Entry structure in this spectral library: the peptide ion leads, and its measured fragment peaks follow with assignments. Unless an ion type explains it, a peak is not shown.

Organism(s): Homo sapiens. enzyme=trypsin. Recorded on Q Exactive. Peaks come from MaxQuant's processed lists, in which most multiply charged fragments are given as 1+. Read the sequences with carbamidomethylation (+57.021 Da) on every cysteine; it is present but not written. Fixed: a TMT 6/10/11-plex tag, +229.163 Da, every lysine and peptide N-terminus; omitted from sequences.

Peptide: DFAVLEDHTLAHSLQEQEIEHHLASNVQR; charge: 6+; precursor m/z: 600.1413
110.071	100	imm H
120.081	10	imm F
175.118	19	y1
225.097	4	internal HS
230.169	28	cleaved tag
249.098	5	internal EH-18
253.093	6	internal DH
267.108	5	internal EH
286.150	13	y2-17
303.177	23	y2
345.196	32	b1
402.245	8	y3
464.269	12	a2
492.264	52	b2
516.288	8	y4
531.282	10	y9(2+)
535.307	5	a3
563.301	85	b3
578.794	12	b8(2+)
603.322	16	y5
620.312	13	b9-18(2+)
652.346	4	y11(2+)
662.368	35	b4
674.356	45	y6
679.348	11	b16(3+)
775.453	6	b5
787.440	45	y7
904.494	8	b6
907.476	3	y8-17
924.502	30	y8
1019.521	29	b7
1257.629	22	b9
1370.713	13	b10
1441.748	44	b11
1578.805	10	b12
1647.830	32	b13-18
1665.841	7	b13
Estimated probability: 99%

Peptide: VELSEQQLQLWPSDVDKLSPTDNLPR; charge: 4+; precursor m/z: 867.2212
159.092	20	imm W
175.119	4	y1
214.155	9	internal QL-28
217.082	4	internal SE
230.170	21	cleaved tag
240.098	19	internal EQ-18
242.150	19	internal QL
255.145	13	y2-17
257.124	9	internal QQ
258.108	5	internal EQ
272.172	14	y2
300.118	7	internal PSD
301.243	4	a1
329.238	8	b1
370.208	4	internal QQL
458.281	30	b2
482.272	4	y4-17
499.299	67	y4
543.370	6	a3
571.365	58	b3
640.386	26	b4-18
658.396	62	b4
759.443	9	a5
769.429	28	b5-18
787.439	84	b5
812.425	32	y7
871.467	7	internal PSDVDK
887.503	10	a6
897.486	8	b6-18
899.457	26	y8
915.497	64	b6
1012.539	13	y9
1015.561	10	a7
1043.557	100	b7
1156.641	39	b8
1284.699	19	b9
1369.798	84	y10
1397.780	15	b10
1484.825	6	y11
1698.919	9	y13
1785.953	25	y14
2052.058	13	y16-17
2069.085	67	y16
2182.164	21	y17
2293.209	14	y18-17
2310.240	4	y18
Estimated probability: 99%